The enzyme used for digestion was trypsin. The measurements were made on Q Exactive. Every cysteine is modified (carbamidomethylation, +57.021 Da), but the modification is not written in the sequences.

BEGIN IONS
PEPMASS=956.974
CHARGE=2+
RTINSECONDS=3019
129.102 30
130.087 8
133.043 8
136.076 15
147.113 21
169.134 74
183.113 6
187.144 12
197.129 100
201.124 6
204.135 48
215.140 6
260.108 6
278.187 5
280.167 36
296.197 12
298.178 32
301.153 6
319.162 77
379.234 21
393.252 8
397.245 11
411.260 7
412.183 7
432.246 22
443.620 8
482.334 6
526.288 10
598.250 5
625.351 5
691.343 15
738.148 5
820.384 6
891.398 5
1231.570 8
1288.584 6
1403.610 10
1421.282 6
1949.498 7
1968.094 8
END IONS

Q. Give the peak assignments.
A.
- 147.113: y1
- 204.135: y2
- 319.162: y3
- 432.246: y4
- 691.343: y6
- 820.384: y7
- 1231.570: y11
- 1288.584: y12
- 1403.610: y13
- 197.129: b2
- 296.197: b3
- 397.245: b4
- 625.351: b6
- 129.102: y1-H2O
- 130.087: y1-NH3
- 301.153: y3-H2O
- 278.187: b3-H2O
- 379.234: b4-H2O
- 169.134: a2
- 183.113: internal-VT-H2O
- 187.144: internal-TL-CO
- 201.124: internal-VT
- 215.140: internal-TL
- 260.108: internal-CV
- 280.167: internal-PVT-H2O
- 298.178: internal-PVT
- 411.260: internal-PVTL
- 412.183: internal-PNEA
- 526.288: internal-PVTLD
- 133.043: immonium C(cam)

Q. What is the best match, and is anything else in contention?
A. VPVTLDGPNEAECVIN(deam)GK
Match confidence: confident

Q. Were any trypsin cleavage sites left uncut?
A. Zero.

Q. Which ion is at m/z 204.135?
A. Ion y2 is the peak at m/z 204.135: the last 2 residues (GK), charge 1+.

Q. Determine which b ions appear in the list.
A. b2, b3, b4 and b6.